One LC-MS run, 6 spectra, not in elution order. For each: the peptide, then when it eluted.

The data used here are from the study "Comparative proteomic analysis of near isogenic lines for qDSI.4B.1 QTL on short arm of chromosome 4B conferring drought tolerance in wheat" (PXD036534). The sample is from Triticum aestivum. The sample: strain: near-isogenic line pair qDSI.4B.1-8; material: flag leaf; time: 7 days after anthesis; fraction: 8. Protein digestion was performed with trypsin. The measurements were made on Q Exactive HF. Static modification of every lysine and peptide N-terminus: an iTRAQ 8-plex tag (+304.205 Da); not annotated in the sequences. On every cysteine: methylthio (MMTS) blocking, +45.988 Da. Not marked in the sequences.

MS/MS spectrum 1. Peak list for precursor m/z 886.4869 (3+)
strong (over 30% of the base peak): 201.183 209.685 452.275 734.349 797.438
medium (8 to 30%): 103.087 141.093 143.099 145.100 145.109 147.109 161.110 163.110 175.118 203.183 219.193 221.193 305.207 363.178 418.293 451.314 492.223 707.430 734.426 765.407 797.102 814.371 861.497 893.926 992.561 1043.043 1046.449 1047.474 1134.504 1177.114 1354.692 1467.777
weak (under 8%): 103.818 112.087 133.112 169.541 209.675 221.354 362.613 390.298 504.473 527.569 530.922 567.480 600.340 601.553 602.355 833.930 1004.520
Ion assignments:
734.349 y6
452.275 b1
175.118 y1
1047.474 y9
1134.504 y10
363.178 y3
707.430 b4
992.561 b7
492.223 y4
1004.520 y16²⁺
112.087 imm R-NH3
Proposed sequence: FVVGLGDKVSPTDIEEGMR (confidence 99%)
Eluted at 67.4 min

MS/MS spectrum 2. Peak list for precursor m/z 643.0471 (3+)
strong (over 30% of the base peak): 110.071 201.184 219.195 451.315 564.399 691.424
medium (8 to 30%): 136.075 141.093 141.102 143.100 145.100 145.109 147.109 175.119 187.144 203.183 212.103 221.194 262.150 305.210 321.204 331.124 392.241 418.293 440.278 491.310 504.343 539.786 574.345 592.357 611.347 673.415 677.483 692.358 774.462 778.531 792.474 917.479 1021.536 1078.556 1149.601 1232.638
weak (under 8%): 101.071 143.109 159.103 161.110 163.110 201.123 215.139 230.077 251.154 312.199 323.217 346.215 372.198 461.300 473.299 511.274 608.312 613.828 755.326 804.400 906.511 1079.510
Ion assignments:
564.399 y2
451.315 y1
691.424 b4
592.357 b3
491.310 b2
1232.638 b10-H2O
574.345 b3-H2O
187.144 internal-TI-CO
677.483 y3
778.531 y4
673.415 b4-H2O
1021.536 b7
392.241 b1
305.210 intact tag
792.474 b5
1078.556 b8
1149.601 b9
774.462 b5-H2O
331.124 internal-TND
473.299 b2-H2O
230.077 internal-ND
215.139 internal-TI
201.123 internal-VT
906.511 b6
Proposed sequence: SVTVTNDGATILK (confidence 99%)
Eluted at 42.0 min

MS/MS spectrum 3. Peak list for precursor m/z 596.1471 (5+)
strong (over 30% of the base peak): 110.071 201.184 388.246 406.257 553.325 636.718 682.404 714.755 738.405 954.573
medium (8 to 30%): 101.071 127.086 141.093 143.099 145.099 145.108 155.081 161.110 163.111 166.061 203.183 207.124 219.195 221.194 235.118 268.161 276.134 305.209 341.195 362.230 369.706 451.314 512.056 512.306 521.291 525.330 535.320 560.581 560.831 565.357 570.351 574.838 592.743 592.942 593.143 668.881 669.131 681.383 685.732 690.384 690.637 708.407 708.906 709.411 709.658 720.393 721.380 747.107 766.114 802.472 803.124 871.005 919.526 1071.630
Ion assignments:
738.405 b4
714.755 y13³⁺
406.257 b1
682.404 y12³⁺
636.718 y11³⁺
553.325 b2
954.573 y11²⁺
110.071 imm H
101.071 imm Q
681.383 b3
766.114 y15³⁺
235.118 internal-PH
592.942 prec-NH3⁵⁺ iso1
747.107 y14³⁺
127.086 internal-GP-CO
592.743 prec-NH3⁵⁺
525.330 a2
451.314 y1
305.209 intact tag
593.143 prec-NH3⁵⁺ iso2
535.320 b2-H2O
155.081 internal-GP
207.124 internal-PH-CO
276.134 internal-FQ
720.393 b4-H2O
1071.630 y13²⁺
565.357 y2
721.380 b4-NH3
Proposed sequence: TFQGPPHGIQVERDKLNK (confidence 99%)
Eluted at 36.5 min

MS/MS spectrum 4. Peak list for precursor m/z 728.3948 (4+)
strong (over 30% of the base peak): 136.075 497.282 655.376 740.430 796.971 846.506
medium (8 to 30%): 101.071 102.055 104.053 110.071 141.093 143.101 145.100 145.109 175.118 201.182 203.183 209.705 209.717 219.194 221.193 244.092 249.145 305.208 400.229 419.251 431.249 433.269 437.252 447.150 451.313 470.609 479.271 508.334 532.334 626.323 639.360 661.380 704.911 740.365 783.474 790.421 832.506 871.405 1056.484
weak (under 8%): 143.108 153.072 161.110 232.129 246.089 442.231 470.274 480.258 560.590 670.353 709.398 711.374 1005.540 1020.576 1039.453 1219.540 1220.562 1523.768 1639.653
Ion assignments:
497.282 y5
740.430 b8²⁺
796.971 b9²⁺
136.075 imm Y
846.506 b10²⁺
655.376 b6²⁺
740.365 y7
419.251 b1
175.118 y1
871.405 y8
400.229 y4
704.911 b7²⁺
104.053 imm M
249.145 y5²⁺
1056.484 y10
532.334 b2
244.092 internal-NE
102.055 imm E
790.421 b4
661.380 b3
626.323 y6
101.071 imm Q
1020.576 b13²⁺
1219.540 y11
1039.453 y10-NH3
480.258 y5-NH3
246.089 internal-MN
Proposed sequence: NIEESKVALVYGQMNEPPGAR (confidence 99%)
Eluted at 56.5 min

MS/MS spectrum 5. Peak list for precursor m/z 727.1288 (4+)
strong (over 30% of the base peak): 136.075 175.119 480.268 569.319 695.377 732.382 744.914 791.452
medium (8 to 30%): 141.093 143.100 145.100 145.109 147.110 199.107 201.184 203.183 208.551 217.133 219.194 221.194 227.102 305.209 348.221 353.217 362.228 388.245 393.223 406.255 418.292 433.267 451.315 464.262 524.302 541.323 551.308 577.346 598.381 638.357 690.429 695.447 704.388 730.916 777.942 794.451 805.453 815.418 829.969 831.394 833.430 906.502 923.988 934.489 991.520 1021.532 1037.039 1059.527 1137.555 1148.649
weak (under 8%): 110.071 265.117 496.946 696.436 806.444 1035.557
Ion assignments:
136.075 imm Y
569.319 b2
732.382 b3
175.119 y1
1037.039 y15²⁺
690.429 y6
199.107 internal-TP
227.102 internal-PE
833.430 b4
906.502 y8
406.255 b1
577.346 y5
934.489 b10-NH3²⁺
1021.532 y9
815.418 b4-H2O
464.262 y4
923.988 y13²⁺
551.308 b2-H2O
805.453 y7
541.323 a2
704.388 a3
305.209 intact tag
777.942 y11²⁺
1059.527 b6
393.223 y3
265.117 internal-YT
Proposed sequence: TYYTPEYETKDTDILAAFR (confidence 99%)
Eluted at 67.7 min

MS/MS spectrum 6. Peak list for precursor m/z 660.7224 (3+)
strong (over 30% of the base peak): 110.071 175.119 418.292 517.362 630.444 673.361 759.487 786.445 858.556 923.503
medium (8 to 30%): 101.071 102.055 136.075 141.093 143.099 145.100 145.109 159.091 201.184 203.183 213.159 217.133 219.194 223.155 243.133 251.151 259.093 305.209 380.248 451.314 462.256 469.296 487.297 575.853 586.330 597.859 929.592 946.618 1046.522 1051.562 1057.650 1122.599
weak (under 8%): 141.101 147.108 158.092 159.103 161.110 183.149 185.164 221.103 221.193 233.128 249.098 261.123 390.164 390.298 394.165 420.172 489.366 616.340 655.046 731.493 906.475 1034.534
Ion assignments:
110.071 imm H
673.361 y6
759.487 b4
786.445 y7
517.362 b2
418.292 b1
923.503 y8
175.119 y1
630.444 b3
858.556 b5
929.592 b6
1057.650 b7
1122.599 y10
1051.562 y9
462.256 y8²⁺
487.297 y4
102.055 imm E
101.071 imm Q
243.133 internal-LE
251.151 internal-HL
223.155 internal-HL-CO
213.159 internal-VL
597.859 b8²⁺
616.340 y5
731.493 a4
390.298 a1
489.366 a2
655.046 prec-NH3³⁺
158.092 y1-NH3
185.164 internal-VL-CO
1034.534 y9-NH3
906.475 y8-NH3
Proposed sequence: LVLEVAQHLGENVVR (confidence 99%)
Eluted at 73.9 min